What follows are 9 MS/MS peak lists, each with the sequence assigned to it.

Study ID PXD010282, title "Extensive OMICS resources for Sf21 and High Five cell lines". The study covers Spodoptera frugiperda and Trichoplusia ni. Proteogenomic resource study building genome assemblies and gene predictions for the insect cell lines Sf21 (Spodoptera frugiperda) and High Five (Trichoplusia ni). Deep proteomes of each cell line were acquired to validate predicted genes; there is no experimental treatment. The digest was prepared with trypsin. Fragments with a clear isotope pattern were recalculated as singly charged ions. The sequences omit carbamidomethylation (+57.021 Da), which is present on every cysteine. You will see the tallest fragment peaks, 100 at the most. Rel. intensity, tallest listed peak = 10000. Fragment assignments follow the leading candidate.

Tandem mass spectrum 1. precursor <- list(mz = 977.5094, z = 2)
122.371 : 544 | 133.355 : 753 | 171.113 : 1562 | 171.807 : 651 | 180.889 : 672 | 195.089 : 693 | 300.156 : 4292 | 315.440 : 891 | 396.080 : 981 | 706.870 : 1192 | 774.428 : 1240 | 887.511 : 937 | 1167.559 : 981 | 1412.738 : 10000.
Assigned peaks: y8 (774.428), y9 +L (887.511), y14 (1412.738), y14++ (706.870), b2 +GL (171.113), b3 +E (300.156)
ID: GLELEPGNEQLASGLAEVK (0.90)
Monoisotopic mass: 1953.0055 Da
Cleavages seen: 5 of 18

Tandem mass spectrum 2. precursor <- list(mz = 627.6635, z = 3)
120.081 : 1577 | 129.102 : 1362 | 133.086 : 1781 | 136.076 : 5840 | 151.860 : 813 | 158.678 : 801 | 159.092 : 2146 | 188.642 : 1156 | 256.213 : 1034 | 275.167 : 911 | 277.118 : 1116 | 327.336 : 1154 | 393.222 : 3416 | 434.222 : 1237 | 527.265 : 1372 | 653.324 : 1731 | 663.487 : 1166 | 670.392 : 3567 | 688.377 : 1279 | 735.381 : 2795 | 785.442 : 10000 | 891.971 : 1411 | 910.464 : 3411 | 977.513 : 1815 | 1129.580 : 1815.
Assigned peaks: y6 (688.377), y7 +P (785.442), y7++ (393.222), y10 +TGW (1129.580), b6 (653.324), b9 +VTG (910.464), y1-H2O (129.102), imm. W (159.092)
ID: VDLTSHVTGWPADILEK (0.90)
Monoisotopic mass: 1879.9680 Da
Cleavages seen: 5 of 16

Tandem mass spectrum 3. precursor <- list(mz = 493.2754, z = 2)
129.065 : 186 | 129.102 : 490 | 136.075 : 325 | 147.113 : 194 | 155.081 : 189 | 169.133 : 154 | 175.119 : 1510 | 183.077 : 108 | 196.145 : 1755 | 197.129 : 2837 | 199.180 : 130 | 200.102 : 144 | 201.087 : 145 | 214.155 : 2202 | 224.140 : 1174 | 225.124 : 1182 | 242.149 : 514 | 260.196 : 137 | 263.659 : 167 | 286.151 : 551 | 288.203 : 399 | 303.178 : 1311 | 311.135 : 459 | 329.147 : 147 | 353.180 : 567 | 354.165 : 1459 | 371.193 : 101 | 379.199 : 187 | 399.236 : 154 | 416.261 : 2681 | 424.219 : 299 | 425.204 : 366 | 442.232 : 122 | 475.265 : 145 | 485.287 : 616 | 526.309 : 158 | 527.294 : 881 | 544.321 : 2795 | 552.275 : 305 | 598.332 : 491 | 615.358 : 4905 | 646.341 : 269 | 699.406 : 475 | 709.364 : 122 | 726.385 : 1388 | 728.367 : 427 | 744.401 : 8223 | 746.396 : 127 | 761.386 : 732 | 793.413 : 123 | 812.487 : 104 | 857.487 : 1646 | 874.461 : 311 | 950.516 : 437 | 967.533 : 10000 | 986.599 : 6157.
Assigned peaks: y1 +R (175.119), y2 +Q (303.178), y3 +L (416.261), y4 +Q (544.321), y5 +A (615.358), y6 +E (744.401), y7 +L (857.487), b2 +QL (242.149), b3 +E (371.193), b4 +A (442.232), y2-NH3 (286.151), y3-NH3 (399.236), y4-H2O (526.309), y4-NH3 (527.294), y5-NH3 (598.332), y6-H2O (726.385), b2-H2O (224.140), b2-NH3 (225.124), b3-H2O (353.180), b3-NH3 (354.165), b4-H2O (424.219), b4-NH3 (425.204), b5-H2O (552.275), a2 (214.155), int(EA-H2O) (183.077), int(AQ) (200.102), int(EA) (201.087), int(EAQ-H2O) (311.135), int(EAQ) (329.147)
ID: QLEAQLQR (0.99)
Monoisotopic mass: 984.5352 Da
Cleavages seen: 7 of 7

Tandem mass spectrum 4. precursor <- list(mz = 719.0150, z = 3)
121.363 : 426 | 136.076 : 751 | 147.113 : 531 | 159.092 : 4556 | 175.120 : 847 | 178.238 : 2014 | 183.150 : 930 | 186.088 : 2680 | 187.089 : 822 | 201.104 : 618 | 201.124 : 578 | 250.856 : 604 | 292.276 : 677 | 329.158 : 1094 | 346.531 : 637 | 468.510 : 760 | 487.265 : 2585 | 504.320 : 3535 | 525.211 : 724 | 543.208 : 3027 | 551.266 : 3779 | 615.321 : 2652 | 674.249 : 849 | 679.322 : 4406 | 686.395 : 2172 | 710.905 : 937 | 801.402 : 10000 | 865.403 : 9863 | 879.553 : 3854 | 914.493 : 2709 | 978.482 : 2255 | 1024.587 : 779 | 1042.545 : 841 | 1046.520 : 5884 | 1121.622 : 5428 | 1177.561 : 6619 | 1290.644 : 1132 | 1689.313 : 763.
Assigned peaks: y1 +R (175.120), y4 +TQM(ox) (551.266), y5 +Q (679.322), y6 +W (865.403), y7 +I (978.482), b4 (504.320), b9 (1046.520), b10 +M (1177.561), b11 +I (1290.644), y4-CH4SO (487.265), y5-CH4SO (615.321), y6-CH4SO (801.402), y7-CH4SO (914.493), int(PDTND) (543.208), int(PDTNDM) (674.249), imm. Y (136.076), imm. W (159.092)
ID: KYLVPDTNDMIWQTQM(ox)R (0.90)
Monoisotopic mass: 2154.0238 Da
Cleavages seen: 7 of 16

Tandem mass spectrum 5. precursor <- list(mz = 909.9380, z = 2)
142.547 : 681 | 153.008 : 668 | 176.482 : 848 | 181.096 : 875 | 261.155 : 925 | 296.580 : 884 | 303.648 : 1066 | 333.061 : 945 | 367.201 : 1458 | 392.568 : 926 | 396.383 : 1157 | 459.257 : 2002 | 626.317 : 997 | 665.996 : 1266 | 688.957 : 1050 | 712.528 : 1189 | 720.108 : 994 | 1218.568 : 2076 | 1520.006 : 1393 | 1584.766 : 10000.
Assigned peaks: y2 +NK (261.155), y4 +PT (459.257), y11 (1218.568), y15 (1584.766)
ID: SFPPTAPSTNQMTPTNK (0.90)
Monoisotopic mass: 1817.8618 Da
Cleavages seen: 4 of 16

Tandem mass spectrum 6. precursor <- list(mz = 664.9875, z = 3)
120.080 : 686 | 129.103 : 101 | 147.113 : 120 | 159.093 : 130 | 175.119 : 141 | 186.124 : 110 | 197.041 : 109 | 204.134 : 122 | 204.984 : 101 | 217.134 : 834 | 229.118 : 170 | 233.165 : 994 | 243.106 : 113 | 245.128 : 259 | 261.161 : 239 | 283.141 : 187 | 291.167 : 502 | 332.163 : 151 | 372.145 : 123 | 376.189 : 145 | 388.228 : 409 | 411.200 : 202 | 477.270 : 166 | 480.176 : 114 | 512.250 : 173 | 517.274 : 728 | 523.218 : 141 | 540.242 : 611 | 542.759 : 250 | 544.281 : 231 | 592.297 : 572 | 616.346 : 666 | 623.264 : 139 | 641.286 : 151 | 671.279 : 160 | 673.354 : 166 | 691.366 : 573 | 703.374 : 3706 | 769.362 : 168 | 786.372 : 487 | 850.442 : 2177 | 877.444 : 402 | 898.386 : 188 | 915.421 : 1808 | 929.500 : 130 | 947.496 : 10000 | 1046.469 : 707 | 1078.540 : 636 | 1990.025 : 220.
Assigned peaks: y1 +R (175.119), y3 +NV (388.228), y4 +E (517.274), y5 +V (616.346), y6 +S (703.374), y7 +F (850.442), y8 +P (947.496), y9 +M (1078.540), b2 +FL (261.161), b3 +D (376.189), b5 +PA (544.281), b7 +NQ (786.372), b8 +E (915.421), b9 +M (1046.469), y8-H2O (929.500), b6-NH3 (641.286), b7-NH3 (769.362), b8-NH3 (898.386), a2 (233.165), int(PF-CO) (217.134), int(LD) (229.118), int(PF) (245.128), int(PAN) (283.141), int(PFS) (332.163), int(PANQ) (411.200), int(PANQE) (540.242), int(PANQEM) (671.279), imm. F (120.080)
ID: FLDPANQEMPFSVENVR (0.99)
Monoisotopic mass: 1991.9411 Da
Cleavages seen: 12 of 16

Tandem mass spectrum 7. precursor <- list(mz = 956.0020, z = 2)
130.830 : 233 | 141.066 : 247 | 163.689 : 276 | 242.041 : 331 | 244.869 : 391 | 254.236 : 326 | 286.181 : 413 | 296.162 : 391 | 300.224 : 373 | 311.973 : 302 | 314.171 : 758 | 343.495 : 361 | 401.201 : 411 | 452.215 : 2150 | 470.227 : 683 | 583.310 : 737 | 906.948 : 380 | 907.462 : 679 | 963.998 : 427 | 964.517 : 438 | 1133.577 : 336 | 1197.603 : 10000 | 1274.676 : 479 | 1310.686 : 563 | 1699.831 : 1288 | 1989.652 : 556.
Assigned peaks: y10 (1197.603), y11 +L (1310.686), b3 +(ac)-ASL (314.171), b4 +S (401.201), b3-H2O (296.162), b5-H2O (470.227), b6-H2O (583.310), a3 (286.181)
ID: (ac)-ASLSSLLPAPTQQVWDR (0.90)
Monoisotopic mass: 1909.9898 Da
Cleavages seen: 4 of 16

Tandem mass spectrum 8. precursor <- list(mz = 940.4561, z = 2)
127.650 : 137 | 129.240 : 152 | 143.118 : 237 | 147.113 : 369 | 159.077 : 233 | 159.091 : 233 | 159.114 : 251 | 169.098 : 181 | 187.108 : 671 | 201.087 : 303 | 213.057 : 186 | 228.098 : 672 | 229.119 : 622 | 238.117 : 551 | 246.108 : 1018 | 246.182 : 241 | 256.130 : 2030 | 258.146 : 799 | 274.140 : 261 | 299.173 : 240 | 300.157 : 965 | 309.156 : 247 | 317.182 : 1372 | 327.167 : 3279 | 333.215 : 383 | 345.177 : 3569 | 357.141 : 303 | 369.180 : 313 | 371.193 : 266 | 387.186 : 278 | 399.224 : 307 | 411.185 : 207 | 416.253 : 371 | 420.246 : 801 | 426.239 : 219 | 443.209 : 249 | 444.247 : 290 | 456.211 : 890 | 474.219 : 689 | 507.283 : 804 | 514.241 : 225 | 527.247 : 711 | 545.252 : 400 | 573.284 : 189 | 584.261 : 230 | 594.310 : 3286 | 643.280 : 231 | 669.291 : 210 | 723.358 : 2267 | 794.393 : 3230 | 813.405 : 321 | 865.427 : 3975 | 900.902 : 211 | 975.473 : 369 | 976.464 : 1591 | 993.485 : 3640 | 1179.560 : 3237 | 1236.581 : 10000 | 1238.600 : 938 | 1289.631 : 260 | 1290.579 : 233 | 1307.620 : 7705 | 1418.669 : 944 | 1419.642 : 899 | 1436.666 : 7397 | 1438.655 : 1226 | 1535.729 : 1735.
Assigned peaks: y1 +K (147.113), y2 +V (246.182), y3 +S (333.215), y4 +S (420.246), y5 +S (507.283), y6 +S (594.310), y7 +E (723.358), y8 +A (794.393), y9 +A (865.427), y10 +Q (993.485), y11 +W (1179.560), y12 +G (1236.581), y13 +A (1307.620), y14 +E (1436.666), y15 +V (1535.729), b2 +VS (187.108), b3 +S (274.140), b4 +A (345.177), b5 +V (444.247), b6 +E (573.284), y10-H2O (975.473), y10-NH3 (976.464), y13-H2O (1289.631), y13-NH3 (1290.579), y14-H2O (1418.669), y14-NH3 (1419.642), b2-H2O (169.098), b3-H2O (256.130), b4-H2O (327.167), b5-H2O (426.239), a2 (159.114), a4 (317.182), a5 (416.253), int(SA) (159.077), int(EA) (201.087), int(SSA-H2O) (228.098), int(VE) (229.119), int(SSA) (246.108), int(SAV) (258.146), int(AVE) (300.157), int(AVEA) (371.193), int(SAVE) (387.186), imm. W (159.091)
ID: VSSAVEAGWQAAESSSSVK (0.99)
Monoisotopic mass: 1878.8959 Da
Cleavages seen: 17 of 18

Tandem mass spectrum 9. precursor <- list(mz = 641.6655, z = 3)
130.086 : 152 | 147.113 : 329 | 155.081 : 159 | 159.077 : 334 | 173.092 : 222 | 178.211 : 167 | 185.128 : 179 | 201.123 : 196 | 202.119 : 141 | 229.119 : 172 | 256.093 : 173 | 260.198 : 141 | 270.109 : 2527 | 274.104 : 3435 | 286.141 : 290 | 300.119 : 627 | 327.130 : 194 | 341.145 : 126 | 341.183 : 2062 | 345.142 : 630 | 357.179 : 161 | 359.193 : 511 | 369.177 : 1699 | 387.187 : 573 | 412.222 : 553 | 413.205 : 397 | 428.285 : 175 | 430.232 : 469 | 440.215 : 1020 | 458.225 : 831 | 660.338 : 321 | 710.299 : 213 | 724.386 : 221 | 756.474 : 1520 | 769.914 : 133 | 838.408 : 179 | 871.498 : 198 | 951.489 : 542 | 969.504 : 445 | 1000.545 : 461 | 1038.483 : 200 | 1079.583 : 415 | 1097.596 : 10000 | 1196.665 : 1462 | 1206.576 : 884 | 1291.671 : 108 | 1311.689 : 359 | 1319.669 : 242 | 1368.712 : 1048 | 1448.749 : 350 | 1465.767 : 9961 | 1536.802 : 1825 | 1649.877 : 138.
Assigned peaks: y1 +K (147.113), y2 +I (260.198), y4 +PA (428.285), y7 +TRA (756.474), y8 +D (871.498), y9 +E (1000.545), y10 +P (1097.596), y11 +V (1196.665), y12 +D (1311.689), y13 +G (1368.712), y14 +P (1465.767), y15 +A (1536.802), y16 +L (1649.877), b2 +TG (159.077), b3 +D (274.104), b4 +L (387.187), b5 +A (458.225), y1-NH3 (130.086), y10-H2O (1079.583), y14-NH3 (1448.749), y14-H2O++ (724.386), b3-H2O (256.093), b4-H2O (369.177), b5-H2O (440.215), a4 (359.193), a5 (430.232), int(PG) (155.081), int(LA) (185.128), int(DL-CO) (201.123), int(DL) (229.119), int(PGD) (270.109), int(GDL) (286.141), int(APGD) (341.145), int(GDLA) (357.179)
ID: TGDLAPGDVPEDTRAPAIK (0.99)
Monoisotopic mass: 1921.9745 Da
Cleavages seen: 14 of 18